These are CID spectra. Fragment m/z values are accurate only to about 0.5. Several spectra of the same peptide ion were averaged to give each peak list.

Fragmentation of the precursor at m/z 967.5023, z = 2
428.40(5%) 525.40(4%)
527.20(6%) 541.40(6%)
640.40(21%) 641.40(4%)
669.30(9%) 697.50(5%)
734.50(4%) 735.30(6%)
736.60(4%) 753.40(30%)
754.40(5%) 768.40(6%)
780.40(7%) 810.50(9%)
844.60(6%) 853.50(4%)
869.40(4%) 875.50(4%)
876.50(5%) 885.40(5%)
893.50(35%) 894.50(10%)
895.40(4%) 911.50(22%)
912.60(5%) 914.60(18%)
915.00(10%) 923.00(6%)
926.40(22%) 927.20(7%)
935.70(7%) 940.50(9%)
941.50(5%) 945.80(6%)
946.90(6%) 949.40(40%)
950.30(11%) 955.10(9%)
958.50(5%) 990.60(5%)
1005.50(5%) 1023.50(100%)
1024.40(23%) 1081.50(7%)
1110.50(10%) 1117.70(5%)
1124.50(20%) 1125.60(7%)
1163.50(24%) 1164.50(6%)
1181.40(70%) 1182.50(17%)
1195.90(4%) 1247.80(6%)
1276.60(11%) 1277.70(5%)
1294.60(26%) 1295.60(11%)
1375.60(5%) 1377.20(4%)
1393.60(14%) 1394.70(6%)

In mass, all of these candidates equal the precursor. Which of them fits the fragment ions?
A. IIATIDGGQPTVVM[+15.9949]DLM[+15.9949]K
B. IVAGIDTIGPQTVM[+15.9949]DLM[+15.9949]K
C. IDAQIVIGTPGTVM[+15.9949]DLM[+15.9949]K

IDAQIVIGTPGTVM[+15.9949]DLM[+15.9949]K, candidate C. Counting the matched b and y ions gives 3 for A, 3 for B and 17 for C.

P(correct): 0.99
Marked peaks: 669.30 y5, 768.40 y6, 869.40 y7, 926.40 y8, 1023.50 y9, 1124.50 y10, 1181.40 y11, 1294.60 y12, 1393.60 y13, 697.50 y13^2+, 853.50 y16^2+, 541.40 b5, 640.40 b6, 753.40 b7, 810.50 b8, 911.50 b9, 1005.50 y9-18, 1163.50 y11-18, 1276.60 y12-18, 1375.60 y13-18, 893.50 b9-18, 990.60 b10-18, 1247.80 b13-18, 958.50 prec-18^2+, 641.40 b6 isotope, 754.40 b7 isotope, 912.60 b9 isotope, 1024.40 y9 isotope, 1125.60 y10 isotope, 1182.50 y11 isotope, 1277.70 y12-18 isotope, 1295.60 y12 isotope